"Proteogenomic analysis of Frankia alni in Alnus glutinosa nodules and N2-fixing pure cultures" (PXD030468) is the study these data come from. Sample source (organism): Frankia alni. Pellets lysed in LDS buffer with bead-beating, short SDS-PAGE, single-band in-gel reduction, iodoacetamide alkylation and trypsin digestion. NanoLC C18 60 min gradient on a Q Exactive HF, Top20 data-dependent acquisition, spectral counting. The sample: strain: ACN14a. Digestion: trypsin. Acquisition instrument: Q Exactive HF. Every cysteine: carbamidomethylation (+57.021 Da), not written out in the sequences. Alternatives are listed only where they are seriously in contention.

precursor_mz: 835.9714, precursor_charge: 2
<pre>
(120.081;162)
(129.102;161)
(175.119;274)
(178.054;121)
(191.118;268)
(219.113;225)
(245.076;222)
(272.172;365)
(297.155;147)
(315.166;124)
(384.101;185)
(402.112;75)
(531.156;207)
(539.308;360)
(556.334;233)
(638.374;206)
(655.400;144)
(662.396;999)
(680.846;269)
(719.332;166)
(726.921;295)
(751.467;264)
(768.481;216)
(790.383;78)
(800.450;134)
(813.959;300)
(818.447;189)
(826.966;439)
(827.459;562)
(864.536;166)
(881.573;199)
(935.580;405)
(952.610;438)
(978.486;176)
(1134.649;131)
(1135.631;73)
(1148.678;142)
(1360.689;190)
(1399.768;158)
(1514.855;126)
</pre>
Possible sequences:
  AFEGTNVALLVGARPR [99%]
PTMs: none | Elemental formula: C74H123N23O21 | Error: +1.1 ppm | Cleavages seen: 10 of 15 | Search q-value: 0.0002 | Source protein: Malate dehydrogenase (mdh, Q0RE66) | Stretches of unproven order: G4-V7, G12-R14
Annotated peaks:
imm. F	120.08
y1	175.12
a2	191.12
b2	219.11
y2	272.17
TNV-H2O internal	297.16
TNV internal	315.17
y5-NH3	539.31
y5	556.33
y6-NH3	638.37
y6	655.40
y13^2	662.40
b7	719.33
y14^2	726.92
y7-NH3	751.47
y7	768.48
b8	790.38
y15^2	800.45
precursor-H2O^2	826.97
precursor-NH3^2	827.46
y8-NH3	864.54
y8	881.57
y9-NH3	935.58
y9	952.61
y11-NH3	1148.68
b14	1399.77